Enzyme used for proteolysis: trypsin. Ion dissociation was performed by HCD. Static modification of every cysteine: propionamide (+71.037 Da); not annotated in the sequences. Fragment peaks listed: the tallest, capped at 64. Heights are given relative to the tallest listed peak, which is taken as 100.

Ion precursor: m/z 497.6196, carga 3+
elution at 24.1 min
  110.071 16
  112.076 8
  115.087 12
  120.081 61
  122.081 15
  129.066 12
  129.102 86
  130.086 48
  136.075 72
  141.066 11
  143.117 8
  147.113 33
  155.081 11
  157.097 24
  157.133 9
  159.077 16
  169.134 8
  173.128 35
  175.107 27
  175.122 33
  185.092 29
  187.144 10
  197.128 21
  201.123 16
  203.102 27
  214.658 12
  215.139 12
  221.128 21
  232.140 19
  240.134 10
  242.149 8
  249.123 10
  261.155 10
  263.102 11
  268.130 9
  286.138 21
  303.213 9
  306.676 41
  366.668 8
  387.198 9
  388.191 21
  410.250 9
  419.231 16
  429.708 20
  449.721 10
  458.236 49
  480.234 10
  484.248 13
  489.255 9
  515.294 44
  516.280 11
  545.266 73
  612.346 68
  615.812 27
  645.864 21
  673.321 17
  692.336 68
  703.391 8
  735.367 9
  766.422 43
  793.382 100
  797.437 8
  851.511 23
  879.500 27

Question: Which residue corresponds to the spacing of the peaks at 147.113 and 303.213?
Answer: Difference 156.100, in line with arginine (R) (residue mass 156.101).

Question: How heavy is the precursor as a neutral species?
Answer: 1489.837 Da = 3 × (m/z − 1.00728).

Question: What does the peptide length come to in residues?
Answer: It contains 14 residues.

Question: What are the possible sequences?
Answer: TVGRPTPGLPPDRK, firm, 99%

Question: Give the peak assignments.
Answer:
129.10	y(1)-18
612.35	b(6)
130.09	y(1)-17
515.29	y(4)
766.42	b(8)
306.68	b(6)^2
173.13	a(2)
147.11	y(1)
879.50	b(9)
851.51	a(9)
645.86	y(12)^2
201.12	b(2)
240.13	b(3)-18
410.25	internal VGRP
303.21	y(2)

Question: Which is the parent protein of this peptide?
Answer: Small nuclear ribonucleoprotein Sm D3 (PANT1444_LOCUS21722, A0A7S0I635, Phaeocystis antarctica), residues 141 to 154.

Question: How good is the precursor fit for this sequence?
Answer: With a calculated m/z of 497.6194, the error comes to +0.3 ppm.